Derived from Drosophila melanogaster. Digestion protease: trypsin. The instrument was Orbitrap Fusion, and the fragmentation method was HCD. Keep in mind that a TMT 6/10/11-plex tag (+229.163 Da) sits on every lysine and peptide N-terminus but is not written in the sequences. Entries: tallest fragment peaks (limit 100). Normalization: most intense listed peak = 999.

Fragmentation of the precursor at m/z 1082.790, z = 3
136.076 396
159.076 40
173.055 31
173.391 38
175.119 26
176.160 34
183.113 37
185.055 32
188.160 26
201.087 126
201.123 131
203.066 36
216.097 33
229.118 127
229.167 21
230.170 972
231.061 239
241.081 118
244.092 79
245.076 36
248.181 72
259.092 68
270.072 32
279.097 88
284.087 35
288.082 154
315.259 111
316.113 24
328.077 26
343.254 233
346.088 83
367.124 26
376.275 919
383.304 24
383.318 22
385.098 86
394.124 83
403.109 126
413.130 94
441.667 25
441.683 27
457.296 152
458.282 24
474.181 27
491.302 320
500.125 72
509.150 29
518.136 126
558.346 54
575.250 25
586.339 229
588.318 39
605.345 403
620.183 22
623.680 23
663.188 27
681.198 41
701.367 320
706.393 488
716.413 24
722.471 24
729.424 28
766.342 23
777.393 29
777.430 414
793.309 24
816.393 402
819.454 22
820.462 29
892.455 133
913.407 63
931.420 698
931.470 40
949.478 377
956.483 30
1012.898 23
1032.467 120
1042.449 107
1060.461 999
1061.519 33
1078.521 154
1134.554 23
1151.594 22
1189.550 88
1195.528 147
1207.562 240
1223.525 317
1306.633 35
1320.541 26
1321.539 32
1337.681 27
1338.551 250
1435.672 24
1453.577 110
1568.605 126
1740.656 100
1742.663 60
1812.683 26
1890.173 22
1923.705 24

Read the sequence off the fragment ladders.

Precursor at m/z 1082.790 and 3+, hence neutral mass 3245.348 Da.

In the y series, reading runs from the C-terminus and begins at water plus a proton (19.018):
y1 376.275: +357.257 = K(+229.16)
y2 491.302: +115.027 = D
y3 605.345: +114.043 = N
y4 706.393: +101.048 = T
y5 777.430: +71.037 = A
y6 892.455: +115.025 = D
y7 949.478: +57.023 = G
y8 1078.521: +129.043 = E
y9 1207.562: +129.041 = E
y10 1306.633: +99.071 = V
y11 1435.672: +129.039 = E
MH+ - last y ion: 1810.68 = a gap that this step does not resolve

b ions, from the N-terminus, starting at a proton (1.007):
b1 343.254: +342.247 = L/I with the terminal +229.16
b2 457.296: +114.042 = N
b3 586.339: +129.043 = E
b4 701.367: +115.028 = D
b5 816.393: +115.026 = D
b6 931.420: +115.027 = D
b7 1060.461: +129.041 = E
b8 1223.525: +163.064 = Y
b9 1338.551: +115.026 = D
b10 1453.577: +115.026 = D
b11 1568.605: +115.028 = D
b13 1740.656: +172.051 = tentatively D + G, order unknown

From b 1740.656, y 1435.672 and the neutral mass: 71.03 = A

So far the sequence reads LNEDDDEYDDD[172.051]AEVEEGDATNDK, with masses in place of the unread parts. Each L may be isoleucine.

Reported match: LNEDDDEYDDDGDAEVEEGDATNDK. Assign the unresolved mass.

GD weighs 172.048, for the gap of 172.051.
The whole peptide comes to 3245.353 Da, against 3245.348 measured.

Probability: 0.99
Fragment annotation: {"b7": 1060.461, "cleaved tag": 230.170, "y1": 376.275, "b6": 931.420, "y4": 706.393, "y5": 777.430, "y3": 605.345, "b5": 816.393, "immonium Y": 136.076, "y7": 949.478, "b4": 701.367, "y2": 491.302, "b8": 1223.525, "b9": 1338.551, "y9": 1207.562, "internal DD": 231.061, "b1": 343.254, "b3": 586.339, "internal DDG": 288.082, "y8": 1078.521, "b2": 457.296, "a8": 1195.528, "y6": 892.455, "internal EV-CO": 201.123, "internal EV": 229.118, "internal AE": 201.087, "internal DDDG": 403.109, "b11": 1568.605, "a7": 1032.467, "internal EE-H2O": 241.081, "a1": 315.259, "b10": 1453.577, "b7-H2O": 1042.449, "b13": 1740.656, "internal YD": 279.097, "y9-H2O": 1189.550, "internal YDD": 394.124, "internal DDD": 346.088, "internal NE": 244.092, "internal EE": 259.092, "b6-H2O": 913.407, "a3": 558.346, "y7-H2O": 931.470, "y3-NH3": 588.318, "internal DD-CO": 203.066, "internal ED": 245.076, "y10": 1306.633, "internal TN": 216.097, "b9-H2O+i": 1321.539, "internal DG": 173.055, "internal YDDD": 509.150, "b9-H2O": 1320.541, "internal DAE": 316.113, "b15-NH3": 1923.705, "y11": 1435.672}